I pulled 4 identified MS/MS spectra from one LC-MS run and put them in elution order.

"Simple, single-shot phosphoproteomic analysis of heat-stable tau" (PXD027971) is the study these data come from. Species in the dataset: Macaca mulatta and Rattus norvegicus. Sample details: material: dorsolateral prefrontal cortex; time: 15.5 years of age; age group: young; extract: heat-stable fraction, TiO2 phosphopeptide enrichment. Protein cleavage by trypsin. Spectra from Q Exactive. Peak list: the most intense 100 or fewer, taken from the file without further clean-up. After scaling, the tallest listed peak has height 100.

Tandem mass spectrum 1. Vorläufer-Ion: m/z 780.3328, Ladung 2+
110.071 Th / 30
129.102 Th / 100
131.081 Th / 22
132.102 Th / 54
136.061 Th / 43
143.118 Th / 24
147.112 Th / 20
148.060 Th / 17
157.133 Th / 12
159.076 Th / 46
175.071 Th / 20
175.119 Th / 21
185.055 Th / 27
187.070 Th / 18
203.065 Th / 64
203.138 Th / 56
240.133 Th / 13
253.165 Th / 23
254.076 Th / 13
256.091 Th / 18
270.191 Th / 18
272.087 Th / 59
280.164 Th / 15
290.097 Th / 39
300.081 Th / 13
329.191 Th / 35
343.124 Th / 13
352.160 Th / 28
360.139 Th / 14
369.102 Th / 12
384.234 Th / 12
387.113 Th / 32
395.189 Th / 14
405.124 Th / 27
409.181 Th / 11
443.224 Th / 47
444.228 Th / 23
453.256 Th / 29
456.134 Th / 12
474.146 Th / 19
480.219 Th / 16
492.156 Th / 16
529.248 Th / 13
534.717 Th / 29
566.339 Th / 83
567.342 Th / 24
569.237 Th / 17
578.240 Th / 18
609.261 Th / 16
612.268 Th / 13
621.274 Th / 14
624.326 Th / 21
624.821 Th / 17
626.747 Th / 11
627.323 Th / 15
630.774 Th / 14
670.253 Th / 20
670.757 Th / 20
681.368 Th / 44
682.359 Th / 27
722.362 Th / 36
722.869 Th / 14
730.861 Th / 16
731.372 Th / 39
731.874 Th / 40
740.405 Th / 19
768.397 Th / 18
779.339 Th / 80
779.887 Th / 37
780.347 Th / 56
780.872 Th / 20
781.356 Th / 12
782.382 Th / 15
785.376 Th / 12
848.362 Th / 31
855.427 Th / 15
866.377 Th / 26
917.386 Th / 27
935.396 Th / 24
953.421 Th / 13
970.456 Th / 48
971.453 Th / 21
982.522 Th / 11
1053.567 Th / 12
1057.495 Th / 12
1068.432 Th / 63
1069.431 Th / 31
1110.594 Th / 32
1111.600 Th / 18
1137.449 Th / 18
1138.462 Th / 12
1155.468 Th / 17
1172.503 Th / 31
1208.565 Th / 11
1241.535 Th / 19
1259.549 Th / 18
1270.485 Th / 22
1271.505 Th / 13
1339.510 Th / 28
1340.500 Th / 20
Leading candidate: LRNS[Phospho]LDSSDSDSAL [0.99]
Peak assignments:
ion	m/z
y1	132.102
y2	203.138
b2	270.191
b3	384.234
b7	866.377
b9	1068.432
b9^2	534.717
b10	1155.468
b10^2	578.240
b11	1270.485
b2-17	253.165
b4-98	453.256
b5-98	566.339
b6-98	681.368
b7-98	768.397
b7-18	848.362
b8-98	855.427
b8-18	935.396
b9-98	970.456
b10-98	1057.495
b10-18	1137.449
b10-98^2	529.248
b10-18^2	569.237
b11-98	1172.503
b11-18^2	626.747
b12-98	1259.549
b12-18	1339.510
b12-18^2	670.253
int DSS-18	272.087
int DSS	290.097
int DSSD	405.124
b5-98 isotope	567.342
b12-18^2 isotope	670.757
b9-98 isotope	971.453
b9 isotope	1069.431
b10-18 isotope	1138.462

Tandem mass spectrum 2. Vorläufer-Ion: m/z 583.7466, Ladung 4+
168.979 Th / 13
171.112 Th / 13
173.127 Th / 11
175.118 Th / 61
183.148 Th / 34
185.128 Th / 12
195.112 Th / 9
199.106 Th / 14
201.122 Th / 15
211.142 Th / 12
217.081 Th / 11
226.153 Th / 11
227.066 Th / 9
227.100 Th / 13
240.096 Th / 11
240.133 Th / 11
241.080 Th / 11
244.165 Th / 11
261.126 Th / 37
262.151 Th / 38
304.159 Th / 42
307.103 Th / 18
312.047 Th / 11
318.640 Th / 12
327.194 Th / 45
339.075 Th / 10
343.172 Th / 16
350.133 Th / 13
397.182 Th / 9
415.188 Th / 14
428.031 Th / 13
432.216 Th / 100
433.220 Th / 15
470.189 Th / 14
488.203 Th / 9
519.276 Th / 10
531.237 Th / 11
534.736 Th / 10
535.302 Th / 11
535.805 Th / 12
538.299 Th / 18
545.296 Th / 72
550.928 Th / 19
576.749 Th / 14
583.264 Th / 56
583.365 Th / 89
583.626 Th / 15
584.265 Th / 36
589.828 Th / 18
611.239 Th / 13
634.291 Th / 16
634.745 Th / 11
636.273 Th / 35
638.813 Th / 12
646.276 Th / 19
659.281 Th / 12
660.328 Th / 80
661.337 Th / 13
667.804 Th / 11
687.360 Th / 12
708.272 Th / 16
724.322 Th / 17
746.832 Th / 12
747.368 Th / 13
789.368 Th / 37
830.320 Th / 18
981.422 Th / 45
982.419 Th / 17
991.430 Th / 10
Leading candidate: TDRGTDDS[Phospho]PKDFQEDLQER [0.95]
Peak assignments:
ion	m/z
y1	175.118
y2	304.159
y3	432.216
y4	545.296
y5	660.328
y6	789.368
b2	217.081
b6	646.276
b11^2	634.745
b12^2	708.272
y3-17	415.188
b8-98	830.320
b12-98^2	659.281
y3 isotope	433.220
y5 isotope	661.337

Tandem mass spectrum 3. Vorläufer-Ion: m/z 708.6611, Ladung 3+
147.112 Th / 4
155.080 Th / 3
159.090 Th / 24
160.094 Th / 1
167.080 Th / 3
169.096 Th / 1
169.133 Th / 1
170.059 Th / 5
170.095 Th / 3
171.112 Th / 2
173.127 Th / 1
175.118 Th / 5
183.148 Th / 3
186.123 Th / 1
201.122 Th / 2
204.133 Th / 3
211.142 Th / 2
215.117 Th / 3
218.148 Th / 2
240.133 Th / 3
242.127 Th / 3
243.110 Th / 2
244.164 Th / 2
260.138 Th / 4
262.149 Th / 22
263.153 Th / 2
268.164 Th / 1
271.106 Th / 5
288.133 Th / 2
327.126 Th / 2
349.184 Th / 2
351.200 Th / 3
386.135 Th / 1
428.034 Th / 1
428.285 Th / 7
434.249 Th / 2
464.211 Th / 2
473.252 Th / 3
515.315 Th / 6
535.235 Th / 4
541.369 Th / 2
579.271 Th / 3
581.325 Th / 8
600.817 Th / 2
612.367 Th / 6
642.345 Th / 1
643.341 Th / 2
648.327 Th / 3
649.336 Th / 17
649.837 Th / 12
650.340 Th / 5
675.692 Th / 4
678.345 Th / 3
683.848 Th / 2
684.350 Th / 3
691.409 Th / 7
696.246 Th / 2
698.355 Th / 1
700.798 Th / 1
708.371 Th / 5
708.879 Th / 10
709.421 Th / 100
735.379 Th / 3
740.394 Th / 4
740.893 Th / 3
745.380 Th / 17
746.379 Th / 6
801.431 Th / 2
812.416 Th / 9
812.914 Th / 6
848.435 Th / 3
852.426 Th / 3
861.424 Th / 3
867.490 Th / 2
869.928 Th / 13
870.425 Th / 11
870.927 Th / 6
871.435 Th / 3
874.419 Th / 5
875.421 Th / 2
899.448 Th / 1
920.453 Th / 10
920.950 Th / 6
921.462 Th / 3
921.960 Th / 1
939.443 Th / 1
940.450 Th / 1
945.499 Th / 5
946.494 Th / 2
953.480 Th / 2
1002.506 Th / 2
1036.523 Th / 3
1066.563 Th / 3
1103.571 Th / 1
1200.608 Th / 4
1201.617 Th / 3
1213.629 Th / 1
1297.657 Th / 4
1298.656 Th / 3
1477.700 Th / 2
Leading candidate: WTDGSLS[Phospho]PPTKEPLASDSR [0.99]
Peak assignments:
ion	m/z
y1	175.118
y2	262.149
y4	464.211
y5	535.235
y6	648.327
y7	745.380
y8	874.419
y9	1002.506
y10	1103.571
y11	1200.608
y11^2	600.817
y12	1297.657
y12^2	649.336
b2	288.133
y13-98^2	683.848
y14-98^2	740.394
y16-98^2	812.416
y17-98^2	869.928
y18-98^2	920.453
a2	260.138
int SL-28	173.127
int PL-28	183.148
int SL	201.122
int PL	211.142
Imm-W	159.090
Imm-W isotope	160.094
y2 isotope	263.153
y12^2 isotope	649.837
y12^2 2nd isotope	650.340
y14-98^2 isotope	740.893
y7 isotope	746.379
y16-98^2 isotope	812.914
y17-98^2 isotope	870.425
y17-98^2 2nd isotope	870.927
y17-98^2 3rd isotope	871.435
y8 isotope	875.421
y18-98^2 isotope	920.950
y11 isotope	1201.617
y12 isotope	1298.656

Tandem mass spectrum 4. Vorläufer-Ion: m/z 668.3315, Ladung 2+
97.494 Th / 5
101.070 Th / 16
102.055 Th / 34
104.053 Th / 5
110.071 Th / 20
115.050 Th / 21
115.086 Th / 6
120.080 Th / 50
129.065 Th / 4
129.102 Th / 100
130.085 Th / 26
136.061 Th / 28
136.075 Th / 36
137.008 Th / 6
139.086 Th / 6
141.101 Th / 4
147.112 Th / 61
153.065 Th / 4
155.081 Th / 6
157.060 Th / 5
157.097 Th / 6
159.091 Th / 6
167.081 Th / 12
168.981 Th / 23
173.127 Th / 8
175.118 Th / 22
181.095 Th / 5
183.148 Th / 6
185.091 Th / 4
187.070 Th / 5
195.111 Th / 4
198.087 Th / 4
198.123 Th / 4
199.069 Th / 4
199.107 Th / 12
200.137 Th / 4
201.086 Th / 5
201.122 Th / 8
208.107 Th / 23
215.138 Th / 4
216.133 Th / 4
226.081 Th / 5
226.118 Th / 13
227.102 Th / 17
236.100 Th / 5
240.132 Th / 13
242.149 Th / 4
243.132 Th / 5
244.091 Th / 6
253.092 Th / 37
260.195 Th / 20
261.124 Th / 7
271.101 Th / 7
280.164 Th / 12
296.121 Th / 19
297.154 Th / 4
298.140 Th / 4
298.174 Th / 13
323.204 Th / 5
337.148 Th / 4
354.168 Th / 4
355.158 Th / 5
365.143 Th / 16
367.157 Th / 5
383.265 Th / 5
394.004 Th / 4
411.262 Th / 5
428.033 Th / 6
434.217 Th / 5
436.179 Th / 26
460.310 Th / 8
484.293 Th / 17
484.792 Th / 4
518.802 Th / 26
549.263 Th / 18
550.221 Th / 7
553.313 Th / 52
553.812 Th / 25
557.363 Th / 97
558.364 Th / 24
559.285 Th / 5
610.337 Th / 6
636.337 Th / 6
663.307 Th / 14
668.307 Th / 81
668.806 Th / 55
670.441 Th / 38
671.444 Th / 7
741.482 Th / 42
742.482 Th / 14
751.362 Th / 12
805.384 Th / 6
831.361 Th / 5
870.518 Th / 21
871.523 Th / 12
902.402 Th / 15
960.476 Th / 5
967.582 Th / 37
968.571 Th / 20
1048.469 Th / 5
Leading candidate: GGSS[Phospho]PEALPSLLK [0.95]
Peak assignments:
ion	m/z
y1	147.112
y2	260.195
y4	460.310
y5	557.363
y6	670.441
y7	741.482
y8	870.518
y9	967.582
y9^2	484.293
b2	115.050
y1-18	129.102
y1-17	130.085
y10-98^2	518.802
y10-17^2	559.285
b4-98	271.101
int LPS-18	280.164
int PEA	298.140
int LPS	298.174
Imm-E	102.055
y9^2 isotope	484.792
y5 isotope	558.364
y6 isotope	671.444
y7 isotope	742.482
y8 isotope	871.523